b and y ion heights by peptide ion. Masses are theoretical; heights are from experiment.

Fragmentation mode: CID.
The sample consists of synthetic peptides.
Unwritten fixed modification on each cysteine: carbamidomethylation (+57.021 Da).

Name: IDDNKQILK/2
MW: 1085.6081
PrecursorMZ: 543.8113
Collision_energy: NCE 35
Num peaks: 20
229.118 7 b_2+
260.197 12 y_2+
315.221 1 y_5++
344.145 8 b_3+
372.242 17 y_6++
373.281 9 y_3+
414.217 3 b_7++
429.756 76 y_7++
458.188 4 b_4+
470.759 3 b_8++
487.269 100 y_8++
501.340 12 y_4+
586.283 4 b_5+
629.434 7 y_5+
714.342 12 b_6+
743.477 13 y_6+
827.426 21 b_7+
858.504 14 y_7+
940.510 33 b_8+
973.531 10 y_8+

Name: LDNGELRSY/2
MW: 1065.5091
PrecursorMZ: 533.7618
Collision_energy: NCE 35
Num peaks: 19
182.081 21 y_1+
229.118 34 b_2+
269.113 18 y_2+
334.174 1 y_5++
343.161 5 b_3+
362.685 6 y_6++
400.183 7 b_4+
419.706 100 y_7++
425.214 34 y_3+
443.225 60 b_8++
477.220 2 y_8++
538.298 12 y_4+
642.309 6 b_6+
667.341 13 y_5+
724.362 21 y_6+
798.410 18 b_7+
838.405 75 y_7+
885.442 28 b_8+
953.432 8 y_8+

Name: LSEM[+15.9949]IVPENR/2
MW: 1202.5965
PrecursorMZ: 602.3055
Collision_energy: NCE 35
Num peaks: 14
289.162 3 y_2+
418.204 1 y_3+
437.726 1 y_7++
477.201 5 b_4+
502.247 6 y_8++
515.257 100 y_4+
545.763 2 y_9++
590.285 9 b_5+
614.326 22 y_5+
689.354 41 b_6+
727.410 8 y_6+
874.445 5 y_7+
915.449 2 b_8+
1003.488 1 y_8+

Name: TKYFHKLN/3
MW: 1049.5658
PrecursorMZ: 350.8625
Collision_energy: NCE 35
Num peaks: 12
133.061 1 y_1+
230.150 4 b_2+
256.153 7 y_4++
270.644 1 b_4++
339.174 100 b_5++
374.240 5 y_3+
393.213 5 b_3+
403.221 18 b_6++
411.219 28 y_6++
459.763 10 b_7++
475.266 11 y_7++
511.299 6 y_4+

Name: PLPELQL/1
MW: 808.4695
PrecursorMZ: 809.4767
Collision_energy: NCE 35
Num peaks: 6
373.245 4 y_3+
437.239 8 b_4+
550.324 22 b_5+
599.340 100 y_5+
678.382 34 b_6+
712.424 2 y_6+

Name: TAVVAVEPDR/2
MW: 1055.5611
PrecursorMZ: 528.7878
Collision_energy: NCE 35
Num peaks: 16
173.092 14 b_2+
272.160 45 b_3+
343.677 20 y_6++
371.229 43 b_4+
387.199 47 y_3+
393.211 3 y_7++
442.266 100 b_5+
478.264 3 y_9++
516.241 80 y_4+
541.334 33 b_6+
615.310 92 y_5+
670.377 28 b_7+
686.347 99 y_6+
785.415 65 y_7+
882.457 1 b_9+
884.484 20 y_8+

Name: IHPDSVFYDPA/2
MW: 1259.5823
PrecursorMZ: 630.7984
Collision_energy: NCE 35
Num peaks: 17
187.108 18 y_2+
251.150 2 b_2+
302.135 15 y_3+
465.198 6 y_4+
480.235 1 b_8++
537.748 10 b_9++
550.262 1 b_5+
574.256 2 y_10++
586.275 14 b_10++
612.266 32 y_5+
649.330 14 b_6+
711.335 1 y_6+
796.399 15 b_7+
798.367 2 y_7+
959.462 35 b_8+
1010.447 4 y_9+
1074.489 100 b_9+

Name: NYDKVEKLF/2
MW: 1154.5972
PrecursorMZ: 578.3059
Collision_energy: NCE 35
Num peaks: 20
166.086 3 y_1+
261.121 10 b_4++
278.114 25 b_2+
279.170 29 y_2+
375.177 3 b_6++
382.239 4 y_6++
393.140 13 b_3+
407.265 16 y_3+
439.224 14 b_7++
439.753 10 y_7++
495.766 100 b_8++
521.235 24 b_4+
536.308 16 y_4+
620.304 14 b_5+
635.376 17 y_5+
749.346 25 b_6+
763.471 22 y_6+
877.441 41 b_7+
878.498 58 y_7+
990.525 9 b_8+

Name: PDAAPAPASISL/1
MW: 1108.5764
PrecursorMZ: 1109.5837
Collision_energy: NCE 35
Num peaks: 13
355.161 3 b_4+
452.214 2 b_5+
523.251 16 b_6+
587.340 71 y_6+
620.304 2 b_7+
658.377 2 y_7+
691.341 16 b_8+
755.430 100 y_8+
778.373 15 b_9+
826.467 23 y_9+
891.457 58 b_10+
897.504 7 y_10+
978.489 25 b_11+